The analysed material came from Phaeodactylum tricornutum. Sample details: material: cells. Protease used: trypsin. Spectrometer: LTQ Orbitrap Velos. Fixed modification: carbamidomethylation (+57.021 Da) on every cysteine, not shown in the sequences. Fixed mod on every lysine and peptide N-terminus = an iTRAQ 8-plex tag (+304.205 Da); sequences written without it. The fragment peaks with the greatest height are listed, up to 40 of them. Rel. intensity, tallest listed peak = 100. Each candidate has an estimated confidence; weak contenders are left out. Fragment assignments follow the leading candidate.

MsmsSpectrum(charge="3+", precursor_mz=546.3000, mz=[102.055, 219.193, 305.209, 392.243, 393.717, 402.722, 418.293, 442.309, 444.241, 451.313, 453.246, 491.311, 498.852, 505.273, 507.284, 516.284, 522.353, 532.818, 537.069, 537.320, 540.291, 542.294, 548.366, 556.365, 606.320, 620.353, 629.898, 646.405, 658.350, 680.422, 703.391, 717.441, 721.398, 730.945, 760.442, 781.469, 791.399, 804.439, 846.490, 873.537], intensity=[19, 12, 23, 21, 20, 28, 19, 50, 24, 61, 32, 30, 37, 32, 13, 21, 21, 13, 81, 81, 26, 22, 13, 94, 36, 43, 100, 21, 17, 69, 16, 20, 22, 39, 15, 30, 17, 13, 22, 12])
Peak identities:
- 102.055: imm. E
- 418.293: b1
- 505.273: y5
- 540.291: parent-18^3
- 606.320: y6
- 646.405: b3
- 717.441: b4
- 791.399: y8
- 846.490: b5
First choice: ILDAENATGATTR
Chance of being right: 99%
Monoisotopic mass: 1635.8735 Da
Precursor error: +2.9 ppm
Explained intensity: 16%
Bonds covered: 6 of 12
Protein's organism: Phaeodactylum tricornutum
Precursor neutral mass: 1635.878 Da
Order taken from the database: L2-D3, N6-A7, G9-R13